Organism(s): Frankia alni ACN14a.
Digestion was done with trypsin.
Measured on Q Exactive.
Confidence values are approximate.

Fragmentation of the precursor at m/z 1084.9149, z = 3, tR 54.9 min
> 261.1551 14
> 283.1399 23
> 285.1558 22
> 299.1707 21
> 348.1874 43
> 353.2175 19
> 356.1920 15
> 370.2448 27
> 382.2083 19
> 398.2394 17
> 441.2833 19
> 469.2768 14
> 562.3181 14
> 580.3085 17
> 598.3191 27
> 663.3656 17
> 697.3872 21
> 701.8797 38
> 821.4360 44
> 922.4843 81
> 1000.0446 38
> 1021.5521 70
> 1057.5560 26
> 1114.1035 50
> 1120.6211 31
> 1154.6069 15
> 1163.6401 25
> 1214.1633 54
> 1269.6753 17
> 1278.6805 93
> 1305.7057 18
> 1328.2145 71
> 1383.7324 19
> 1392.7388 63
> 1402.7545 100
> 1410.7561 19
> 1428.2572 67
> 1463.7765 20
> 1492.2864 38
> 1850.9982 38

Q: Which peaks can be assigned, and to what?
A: y3 at 261.1551 | internal PGQ at 283.1399 | internal GQV at 285.1558 | internal VGAA at 299.1707 | y4 at 348.1874 | a5 at 370.2448 | internal PGQV at 382.2083 | b5 at 398.2394 | a6 at 441.2833 | b6 at 469.2768 | y6 at 562.3181 | b7-H2O at 580.3085 | b7 at 598.3191 | y7 at 663.3656 | b8 at 697.3872 | y15++ at 701.8797 | y9 at 821.4360 | y10 at 922.4843 | y20++ at 1000.0446 | y11 at 1021.5521 | y21++ at 1057.5560 | y22++ at 1114.1035 | y12 at 1120.6211 | y23++ at 1163.6401 | y24++ at 1214.1633 | y25-H2O++ at 1269.6753 | y25++ at 1278.6805 | y14 at 1305.7057 | y26++ at 1328.2145 | y27-H2O++ at 1383.7324 | y27++ at 1392.7388 | y15 at 1402.7545 | b14 at 1410.7561 | y28++ at 1428.2572 | y29++ at 1463.7765 | y30++ at 1492.2864 | b18 at 1850.9982

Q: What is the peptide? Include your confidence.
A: LGVGAAEVETVLDRPETLPGQVVTGTTTISGGK - 99%